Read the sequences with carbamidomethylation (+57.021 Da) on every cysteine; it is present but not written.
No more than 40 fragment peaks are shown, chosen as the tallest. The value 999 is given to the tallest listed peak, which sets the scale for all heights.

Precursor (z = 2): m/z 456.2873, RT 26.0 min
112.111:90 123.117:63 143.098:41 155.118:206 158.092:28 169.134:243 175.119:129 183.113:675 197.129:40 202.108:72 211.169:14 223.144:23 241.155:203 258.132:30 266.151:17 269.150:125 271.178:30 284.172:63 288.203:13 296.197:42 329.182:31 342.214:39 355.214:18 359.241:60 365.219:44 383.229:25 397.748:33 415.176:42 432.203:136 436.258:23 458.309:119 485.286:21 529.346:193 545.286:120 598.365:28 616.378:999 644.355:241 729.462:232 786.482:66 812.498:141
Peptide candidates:
  [Delta:H(2)C(2)]-VGISAVALR (85%)
Calculated mass: 910.5600 Da
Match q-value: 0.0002
Source protein: Pappalysin-2 (PAPPA2, Q9BXP8)
Taxon: Homo sapiens
Fragment matches: 155.118: a2 | 158.092: y1-17 | 175.119: y1 | 183.113: b2 | 271.178: y2-17 | 288.203: y2 | 296.197: b3 | 329.182: int. GISA | 342.214: y3-17 | 359.241: y3 | 365.219: b4-18 | 383.229: b4 | 436.258: b5-18 | 458.309: y4 | 529.346: y5 | 598.365: y6-18 | 616.378: y6 | 729.462: y7 | 786.482: y8

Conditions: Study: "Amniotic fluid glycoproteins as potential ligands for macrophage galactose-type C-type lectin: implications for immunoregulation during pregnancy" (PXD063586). This sample is of Homo sapiens origin. Sample conditions: material: amniotic fluid. Enzymatic digestion was performed using trypsin. Analysis was carried out on Orbitrap Exploris 480.